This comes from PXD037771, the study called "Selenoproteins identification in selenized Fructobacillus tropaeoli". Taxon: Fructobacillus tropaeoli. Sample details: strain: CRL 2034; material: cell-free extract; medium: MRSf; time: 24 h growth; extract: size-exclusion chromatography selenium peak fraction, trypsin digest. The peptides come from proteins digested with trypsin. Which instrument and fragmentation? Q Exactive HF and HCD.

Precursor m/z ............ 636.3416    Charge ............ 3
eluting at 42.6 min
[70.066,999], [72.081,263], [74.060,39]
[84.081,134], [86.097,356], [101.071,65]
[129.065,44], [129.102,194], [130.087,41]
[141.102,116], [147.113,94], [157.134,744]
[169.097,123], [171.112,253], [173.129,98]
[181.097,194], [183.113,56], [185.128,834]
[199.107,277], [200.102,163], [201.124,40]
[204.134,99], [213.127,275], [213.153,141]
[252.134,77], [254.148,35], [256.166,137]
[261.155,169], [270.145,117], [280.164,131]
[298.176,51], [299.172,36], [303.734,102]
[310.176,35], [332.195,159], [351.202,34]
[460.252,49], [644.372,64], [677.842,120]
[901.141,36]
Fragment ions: 70.066 imm. P | 185.128 b2 | 157.134 a2 | 86.097 imm. L/I | 199.107 internal PT | 72.081 imm. V | 171.112 internal PT-CO | 129.102 y1-H2O | 181.097 internal PT-H2O | 261.155 y3 | 200.102 internal AQ | 332.195 y4 | 256.166 b3 | 84.081 imm. K-NH3 | 280.164 internal PTV-H2O | 169.097 internal AP | 677.842 y16^2 | 270.145 internal APT | 141.102 internal AP-CO | 204.134 y2 | 173.129 internal TV-CO | 147.113 y1 | 252.134 internal APT-H2O | 101.071 imm. Q | 644.372 y7 | 183.113 internal TV-H2O | 298.176 internal PTV | 460.252 y5 | 129.065 internal AG | 130.087 y1-NH3 | 201.124 internal TV | 74.060 y1^2
Rank 1: AIAPTVGGGGGGRPDLAQAGGK
Estimated probability: 0.90
Modifications: none
Elemental formula: C80H135N27O27
Mass error: +0.5 ppm
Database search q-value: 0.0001
Observed mass: 1906.003 Da